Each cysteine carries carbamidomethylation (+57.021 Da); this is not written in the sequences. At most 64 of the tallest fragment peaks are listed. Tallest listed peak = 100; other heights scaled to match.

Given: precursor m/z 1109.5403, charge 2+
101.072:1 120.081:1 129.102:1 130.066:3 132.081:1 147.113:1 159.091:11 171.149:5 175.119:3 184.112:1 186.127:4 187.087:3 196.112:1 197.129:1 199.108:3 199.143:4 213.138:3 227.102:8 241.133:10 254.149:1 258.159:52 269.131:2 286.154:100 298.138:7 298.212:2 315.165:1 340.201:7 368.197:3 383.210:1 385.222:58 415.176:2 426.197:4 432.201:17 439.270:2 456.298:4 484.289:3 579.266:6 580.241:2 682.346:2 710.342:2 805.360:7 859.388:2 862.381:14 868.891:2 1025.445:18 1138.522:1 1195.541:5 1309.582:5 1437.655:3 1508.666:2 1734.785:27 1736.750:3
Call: WQRQYNDFPTATEPVTHK 90%
Molecular formula: C100H144N28O30
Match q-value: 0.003
From protein: Dolichyl-phosphate-mannose--protein mannosyltransferase (DASC09_044630, A0AAV5QSM7)
Measured neutral mass: 2217.066 Da
Order not shown by the fragments: W1-F8, P9-T12, E13-P14, T16-H17
Peaks accounted for: 147.113 [y1+], 385.222 [y3+], 484.289 [y4+], 1138.522 [b8+], 1508.666 [b12+], 1734.785 [b14+], 129.102 [y1-H2O+], 368.197 [y3-NH3+], 859.388 [b6-NH3+], 101.072 [imm(Q)], 120.081 [imm(F)], 159.091 [imm(W)]

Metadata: Enzyme used for proteolysis: trypsin. Mass spectrometer: Q Exactive. Fragment peaks have been charge-reduced to 1+ wherever their charge could be determined.